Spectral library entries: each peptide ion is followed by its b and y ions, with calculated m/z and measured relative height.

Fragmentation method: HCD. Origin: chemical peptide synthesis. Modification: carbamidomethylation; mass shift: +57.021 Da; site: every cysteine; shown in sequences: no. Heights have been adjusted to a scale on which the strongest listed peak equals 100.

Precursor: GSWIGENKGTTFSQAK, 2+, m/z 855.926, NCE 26
147.113  13 (y1)
218.150  13 (y2)
331.140  57 (b3)
433.241  17 (y4)
444.224  10 (b4)
634.318  34 (y12++)
690.859  58 (y13++)
782.404  8 (y7)
782.873  9 (b15++)
783.899  17 (y14++)
839.426  57 (y8)
1081.564  29 (y10)
1267.628  100 (y12)

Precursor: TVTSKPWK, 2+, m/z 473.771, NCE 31
147.113  23 (y1)
201.123  41 (b2)
333.192  5 (y2)
373.713  25 (y6++)
423.248  11 (y7++)
430.245  43 (y3)
645.372  12 (y5)
746.420  100 (y6)

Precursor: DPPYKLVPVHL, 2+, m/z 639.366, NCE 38
132.102  2 (y1)
213.087  15 (b2)
269.161  100 (y2)
310.140  11 (b3)
368.229  5 (y3)
403.268  1 (y7++)
455.755  1 (b8++)
465.282  46 (y4)
473.203  3 (b4)
484.800  1 (y8++)
533.326  6 (y9++)
564.350  9 (y5)
581.853  11 (y10++)
677.434  5 (y6)
714.382  3 (b6)
805.529  6 (y7)
813.451  5 (b7)
910.503  1 (b8)
968.593  3 (y8)
1009.572  2 (b9)
1065.646  5 (y9)

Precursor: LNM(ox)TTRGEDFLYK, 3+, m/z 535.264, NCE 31
147.113  61 (y1)
228.134  29 (b2)
310.176  33 (y2)
423.260  5 (y3)
514.264  17 (y8++)
517.732  5 (b9++)
564.788  16 (y9++)
577.265  11 (b5)
615.312  50 (y10++)
685.356  8 (y5)
688.829  69 (y11++)
729.340  8 (b12++)
745.851  100 (y12++)
1181.526  10 (b10)

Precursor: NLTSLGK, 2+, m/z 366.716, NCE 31
147.113  16 (y1)
202.629  1 (y4++)
204.134  100 (y2)
228.134  9 (b2)
253.153  2 (y5++)
309.695  1 (y6++)
317.218  33 (y3)
329.182  1 (b3)
404.250  38 (y4)
505.298  59 (y5)
618.382  7 (y6)

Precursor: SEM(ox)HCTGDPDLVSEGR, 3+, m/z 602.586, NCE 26
175.119  3 (y1)
217.082  5 (b2)
232.140  10 (y2)
274.145  3 (y5++)
330.687  3 (y6++)
361.183  9 (y3)
381.631  1 (b6++)
436.727  57 (y8++)
448.215  100 (y4)
467.655  25 (b8++)
494.241  2 (y9++)
501.176  3 (b4)
516.182  3 (b9++)
547.283  79 (y5)
573.695  41 (b10++)
630.237  29 (b11++)
660.367  24 (y6)
661.207  2 (b5)
679.771  4 (b12++)
762.255  3 (b6)
775.394  16 (y7)
819.276  3 (b7)
872.447  17 (y8)
934.303  50 (b8)
1146.383  19 (b10)
1259.467  8 (b11)

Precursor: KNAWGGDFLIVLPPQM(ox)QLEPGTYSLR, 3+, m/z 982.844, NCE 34
175.119  18 (y1)
288.203  6 (y2)
375.235  4 (y3)
397.214  5 (y7++)
500.262  4 (b4)
538.298  4 (y4)
601.322  4 (b11++)
614.305  4 (b6)
639.346  5 (y5)
696.367  8 (y6)
768.380  32 (y13++)
793.420  100 (y7)
816.906  9 (y14++)
922.463  33 (y8)
989.484  5 (b9)
1035.547  21 (y9)
1102.568  5 (b10)
1163.605  15 (y10)
1201.636  18 (b11)
1310.641  11 (y11)
1314.720  6 (b12)
1535.752  18 (y13)

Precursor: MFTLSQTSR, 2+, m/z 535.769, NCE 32
175.119  27 (y1)
262.151  8 (y2)
279.116  6 (b2)
363.199  7 (y3)
380.164  22 (b3)
491.257  12 (y4)
578.289  77 (y5)
691.373  33 (y6)
792.421  100 (y7)
939.489  25 (y8)

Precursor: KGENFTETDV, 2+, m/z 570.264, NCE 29
118.086  60 (y1)
186.124  1 (b2)
233.113  93 (y2)
315.166  6 (b3)
334.161  24 (y3)
339.166  7 (b6++)
403.688  3 (b7++)
429.209  7 (b4)
454.211  6 (b8++)
463.203  3 (y4)
511.725  2 (b9++)
564.251  3 (y5)
576.278  30 (b5)
677.325  35 (b6)
711.320  1 (y6)
806.368  70 (b7)
907.416  48 (b8)
1022.443  100 (b9)

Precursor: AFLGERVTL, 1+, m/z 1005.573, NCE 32
219.113  27 (b2)
332.197  11 (b3)
389.218  15 (b4)
488.319  54 (y4)
518.261  14 (b5)
674.362  100 (b6)
773.430  19 (b7)
787.467  15 (y7)
874.478  24 (b8)

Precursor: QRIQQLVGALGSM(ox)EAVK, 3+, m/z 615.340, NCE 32
147.113  12 (y1)
246.181  5 (y2)
263.658  3 (b4++)
285.167  4 (b2)
297.152  1 (y5++)
317.218  5 (y3)
327.688  46 (b5++)
384.230  34 (b6++)
398.251  3 (b3)
425.721  11 (y8++)
433.764  10 (b7++)
446.261  6 (y4)
462.275  28 (b8++)
497.793  12 (b9++)
526.310  18 (b4)
539.284  1 (y11++)
593.296  5 (y5)
626.362  4 (b12++)
654.368  65 (b5)
680.328  17 (y6)
737.350  100 (y7)
767.452  58 (b6)
850.434  28 (y8)
858.477  2 (y16++)
866.521  19 (b7)
921.471  8 (y9)
923.542  15 (b8)
978.492  61 (y10)
994.579  34 (b9)
1077.561  11 (y11)
1107.663  1 (b10)

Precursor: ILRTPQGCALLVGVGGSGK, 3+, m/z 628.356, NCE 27
147.113  2 (y1)
204.134  3 (y2)
227.175  5 (b2)
291.166  3 (y3)
330.687  3 (y8++)
348.188  6 (y4)
355.221  3 (b6++)
383.277  3 (b3)
383.732  3 (b7++)
387.229  1 (y9++)
405.209  21 (y5)
443.771  1 (y10++)
463.747  15 (b8++)
484.324  3 (b4)
499.266  52 (b9++)
504.278  14 (y6)
555.808  46 (b10++)
561.299  100 (y7)
612.350  22 (b11++)
660.367  89 (y8)
661.884  5 (b12++)
690.395  3 (b13++)
700.372  2 (y15++)
709.436  8 (b6)
739.929  1 (b14++)
750.896  1 (y16++)
766.457  5 (b7)
773.452  56 (y9)
828.946  8 (y17++)
885.488  5 (y18++)
886.536  20 (y10)
926.488  6 (b8)
957.573  8 (y11)
997.525  32 (b9)
1110.609  25 (b10)
1117.603  1 (y12)
1174.625  2 (y13)
1223.693  9 (b11)

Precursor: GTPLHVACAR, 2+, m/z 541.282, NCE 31
159.076  12 (b2)
175.119  6 (y1)
256.129  4 (b3)
357.179  49 (y6++)
369.213  2 (b4)
406.187  4 (y3)
413.721  6 (y7++)
418.708  5 (b8++)
462.248  100 (y8++)
477.224  25 (y4)
506.272  6 (b5)
512.771  3 (y9++)
576.292  31 (y5)
605.341  4 (b6)
713.351  36 (y6)
826.435  12 (y7)
923.488  10 (y8)